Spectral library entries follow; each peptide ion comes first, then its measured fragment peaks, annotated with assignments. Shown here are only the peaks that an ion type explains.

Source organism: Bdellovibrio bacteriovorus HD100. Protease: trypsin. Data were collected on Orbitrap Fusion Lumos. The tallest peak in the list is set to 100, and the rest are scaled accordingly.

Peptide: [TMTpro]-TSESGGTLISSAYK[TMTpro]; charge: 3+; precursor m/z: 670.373
201.123 4 internal IS
227.175 2 internal LI
305.214 4 cleaved tag
307.696 3 y2 2+
406.261 6 b1
451.319 64 y1
614.383 100 y2
622.336 28 b3
685.420 32 y3
691.358 3 b4-H2O
709.368 20 b4
748.380 4 b5-H2O
754.442 2 y4-H2O
766.390 11 b5
772.451 30 y4
805.398 2 b6-H2O
823.405 29 b6
841.478 4 y5-H2O
859.483 54 y5
896.463 7 a7
906.447 74 b7-H2O
924.458 92 b7
972.567 9 y6
1009.545 6 a8
1019.532 11 b8-H2O
1037.542 59 b8
1150.620 4 b9
Assignment confidence: 0.99

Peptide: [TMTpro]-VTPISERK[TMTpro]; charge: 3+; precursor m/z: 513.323
304.214 13 y2 2+
305.214 65 cleaved tag
376.288 20 a1
403.737 9 y4-NH3 2+
404.282 74 b1
451.320 74 y1
487.320 22 b2-H2O
505.329 100 b2
517.321 20 y6 2+
544.325 18 b7 2+
567.841 31 y7 2+
715.465 16 b4
806.465 50 y4-NH3
931.533 8 b6
1016.605 18 y6-NH3
1033.630 63 y6
1117.653 13 y7-NH3
1134.676 29 y7
Assignment confidence: 0.98

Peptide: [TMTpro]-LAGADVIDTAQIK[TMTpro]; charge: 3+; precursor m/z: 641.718
200.103 3 internal AQ
217.081 4 internal DT
229.118 3 internal ID
244.092 4 internal GAD
305.215 2 cleaved tag
312.155 7 internal IDT-H2O
315.130 3 internal AGAD
328.186 2 internal DVI
330.166 2 internal IDT
390.305 2 a1
418.298 11 b1
451.319 71 y1
489.335 10 b2
546.357 8 b3
564.403 35 y2
617.394 9 b4
674.451 3 y3-H2O
675.435 11 y3-NH3
692.462 16 y3
732.420 100 b5
746.474 2 y4-NH3
763.500 8 y4
803.490 3 a6
831.488 68 b6
864.545 4 y5
916.574 1 a7
944.572 12 b7
962.550 1 y6-NH3
979.573 6 y6
1059.599 9 b8
1142.634 2 b9-H2O
1160.644 2 b9
1213.678 1 b10-H2O
Assignment confidence: 0.99

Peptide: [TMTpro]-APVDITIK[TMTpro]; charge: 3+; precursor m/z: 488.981
187.144 9 internal IT-CO
201.123 5 internal DI-CO
215.139 2 internal IT
229.118 1 internal DI
282.704 1 y2 2+
305.214 7 cleaved tag
312.155 18 internal PVD
330.165 3 internal DIT
348.255 6 a1
376.251 67 b1
451.319 82 y1
544.377 3 a3
564.403 34 y2
572.371 16 b3
665.451 20 y3
687.398 100 b4
772.492 1 a5
800.482 7 b5
883.519 7 b6-H2O
901.529 3 b6
Assignment confidence: 0.99